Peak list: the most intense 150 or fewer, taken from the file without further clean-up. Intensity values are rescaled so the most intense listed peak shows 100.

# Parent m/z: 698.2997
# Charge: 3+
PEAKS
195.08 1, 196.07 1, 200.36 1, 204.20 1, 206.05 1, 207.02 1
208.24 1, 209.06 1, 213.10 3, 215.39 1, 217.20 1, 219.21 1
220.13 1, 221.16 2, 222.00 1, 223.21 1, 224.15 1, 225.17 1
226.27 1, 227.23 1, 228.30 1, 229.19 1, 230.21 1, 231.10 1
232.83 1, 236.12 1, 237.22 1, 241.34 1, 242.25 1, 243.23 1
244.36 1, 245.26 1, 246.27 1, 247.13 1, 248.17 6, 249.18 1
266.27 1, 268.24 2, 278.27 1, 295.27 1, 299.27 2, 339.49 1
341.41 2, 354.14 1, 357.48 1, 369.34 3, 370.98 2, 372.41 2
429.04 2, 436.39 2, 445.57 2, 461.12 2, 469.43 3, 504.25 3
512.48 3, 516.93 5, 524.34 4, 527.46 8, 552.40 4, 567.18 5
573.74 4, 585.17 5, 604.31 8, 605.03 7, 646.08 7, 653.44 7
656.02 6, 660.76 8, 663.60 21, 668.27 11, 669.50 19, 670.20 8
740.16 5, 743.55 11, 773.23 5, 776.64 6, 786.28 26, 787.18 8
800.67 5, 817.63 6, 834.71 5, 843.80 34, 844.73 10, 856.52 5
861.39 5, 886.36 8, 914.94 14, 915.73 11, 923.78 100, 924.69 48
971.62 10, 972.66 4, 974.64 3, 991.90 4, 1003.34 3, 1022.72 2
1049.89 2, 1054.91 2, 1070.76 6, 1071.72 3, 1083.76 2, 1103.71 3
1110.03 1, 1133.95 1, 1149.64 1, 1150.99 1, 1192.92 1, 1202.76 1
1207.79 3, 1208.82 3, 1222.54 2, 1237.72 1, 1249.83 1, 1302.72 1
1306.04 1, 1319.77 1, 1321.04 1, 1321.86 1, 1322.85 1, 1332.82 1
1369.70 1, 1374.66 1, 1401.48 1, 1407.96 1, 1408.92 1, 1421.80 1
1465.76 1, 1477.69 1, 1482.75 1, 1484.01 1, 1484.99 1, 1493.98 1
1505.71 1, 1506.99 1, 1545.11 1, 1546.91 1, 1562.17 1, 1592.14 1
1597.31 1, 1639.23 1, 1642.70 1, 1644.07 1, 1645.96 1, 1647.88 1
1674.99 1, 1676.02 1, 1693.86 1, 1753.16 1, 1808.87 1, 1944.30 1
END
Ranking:
#1 SC[+57.0215]C[+57.0215]DYSLHVDISEWH[+57.0215]K (confidence 65%)
#2 SC[+57.0215]C[+57.0215]DYSLHVDISE[+57.0215]WHK (confidence 5%)
Observed mass: 2091.877 Da
Labelled peaks under the best match:
341.41  y2
527.46  y3
743.55  y5
372.41  y5^2
856.52  y6
429.04  y6^2
971.62  y7
1070.76  y8
1207.79  y9
604.31  y9^2
786.28  y12^2
843.80  y13^2
923.78  y14^2
669.50  y15^3
248.17  b2
773.23  b6
886.36  b7
512.48  b8^2
834.71  y13-H2O^2
663.60  y15-H2O^3
668.27  b5-H2O
972.66  y7 M+1
1071.72  y8 M+1
1208.82  y9 M+1

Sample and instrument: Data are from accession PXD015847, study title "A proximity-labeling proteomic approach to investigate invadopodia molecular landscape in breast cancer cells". This one is from Homo sapiens. Sample details: strain: MDA-MB-231; material: cells; extract: avidin pulldown of biotinylated proteins. The protein sample was treated with trypsin for digestion. Mass spectrometer used: LTQ Orbitrap Velos. Fragment tolerance: 0.5 m/z.